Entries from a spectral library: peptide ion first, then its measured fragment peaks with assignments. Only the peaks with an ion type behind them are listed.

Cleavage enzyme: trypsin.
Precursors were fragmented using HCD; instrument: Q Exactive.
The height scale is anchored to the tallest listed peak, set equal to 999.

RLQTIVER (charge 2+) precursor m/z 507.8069
112.0869 / 136 R-NH3 immonium
157.1082 / 112 y1-H2O+
158.0919 / 120 y1-NH3+
175.1186 / 924 y1+
499.2928 / 999 b4+
584.3860 / 78 a5+
612.3799 / 187 b5+
617.3646 / 87 y5+
683.4514 / 103 a6+
711.4518 / 174 b6+
745.4161 / 165 y6+
812.4970 / 156 a7+
840.4929 / 273 b7+
841.4851 / 136 y7-NH3+
858.5007 / 250 y7+
Reliability: 99%